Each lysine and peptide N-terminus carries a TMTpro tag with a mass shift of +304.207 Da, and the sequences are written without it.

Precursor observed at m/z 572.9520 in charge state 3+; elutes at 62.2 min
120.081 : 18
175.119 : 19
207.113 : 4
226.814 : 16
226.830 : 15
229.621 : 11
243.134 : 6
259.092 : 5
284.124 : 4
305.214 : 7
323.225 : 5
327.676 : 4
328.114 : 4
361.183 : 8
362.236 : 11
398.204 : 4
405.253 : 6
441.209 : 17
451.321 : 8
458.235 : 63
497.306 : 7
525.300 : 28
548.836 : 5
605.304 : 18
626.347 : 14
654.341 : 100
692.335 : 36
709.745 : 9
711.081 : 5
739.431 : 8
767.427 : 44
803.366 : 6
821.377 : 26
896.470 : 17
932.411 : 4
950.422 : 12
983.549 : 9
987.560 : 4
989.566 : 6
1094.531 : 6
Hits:
  GYELEESFPADR [high]
Calculated monoisotopic mass: 1715.8327 Da | Precursor error: +0.8 ppm | Explained intensity: 83% | Cleavages seen: 10 of 11 | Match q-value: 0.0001 | Measured neutral mass: 1715.834 Da
Matched peaks:
120.081 : 18 imm F
175.119 : 19 y1
207.113 : 4 none
226.814 : 16 none
226.830 : 15 none
229.621 : 11 y4++
243.134 : 6 internal EL
259.092 : 5 internal EE
284.124 : 4 internal PAD
305.214 : 7 whole tag
323.225 : 5 none
327.676 : 4 none
328.114 : 4 none
361.183 : 8 y3
362.236 : 11 b1
398.204 : 4 none
405.253 : 6 none
441.209 : 17 y4-NH3
451.321 : 8 none
458.235 : 63 y4
497.306 : 7 a2
525.300 : 28 b2
548.836 : 5 none
605.304 : 18 y5
626.347 : 14 a3
654.341 : 100 b3
692.335 : 36 y6
709.745 : 9 none
711.081 : 5 none
739.431 : 8 a4
767.427 : 44 b4
803.366 : 6 y7-H2O
821.377 : 26 y7
896.470 : 17 b5
932.411 : 4 y8-H2O
950.422 : 12 y8
983.549 : 9 none
987.560 : 4 none
989.566 : 6 none
1094.531 : 6 b7-H2O

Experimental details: Proteins were cut into peptides with trypsin. The data come from Orbitrap Fusion Lumos.